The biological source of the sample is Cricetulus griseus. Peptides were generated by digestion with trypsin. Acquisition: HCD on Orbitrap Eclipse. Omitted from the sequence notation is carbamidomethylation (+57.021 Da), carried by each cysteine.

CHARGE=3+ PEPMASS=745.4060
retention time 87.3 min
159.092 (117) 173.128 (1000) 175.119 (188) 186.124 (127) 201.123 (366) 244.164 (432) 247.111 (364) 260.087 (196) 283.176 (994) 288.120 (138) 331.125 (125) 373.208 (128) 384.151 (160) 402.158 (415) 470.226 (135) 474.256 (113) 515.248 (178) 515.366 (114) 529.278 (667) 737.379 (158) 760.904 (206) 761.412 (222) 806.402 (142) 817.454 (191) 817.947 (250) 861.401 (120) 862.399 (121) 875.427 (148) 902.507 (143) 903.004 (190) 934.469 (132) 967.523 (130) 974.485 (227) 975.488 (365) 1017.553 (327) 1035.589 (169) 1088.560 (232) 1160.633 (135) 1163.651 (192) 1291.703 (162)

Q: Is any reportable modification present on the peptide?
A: None.

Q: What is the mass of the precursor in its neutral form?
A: 2233.196 Da, which is the difference m/z − 1.00728 multiplied by 3.

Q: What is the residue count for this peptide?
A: The peptide is 19 residues long.

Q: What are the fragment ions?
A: y1 +R 175.119 | y4 +IVK 515.366 | y8 1035.589 | y9 +Q 1163.651 | y10 +Q 1291.703 | y12^2 +TQ 760.904 | y13^2 +L 817.454 | y15^2 +GL 902.507 | y17^2 +TE 1017.553 | b2 +SI 201.123 | b5-H2O 470.226 | a2 173.128 | int TEG 288.120 | y12^2+i 761.412 | y15^2+i 903.004

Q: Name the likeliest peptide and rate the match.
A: SITEGLLTQQQYEEVIVKR [near certain]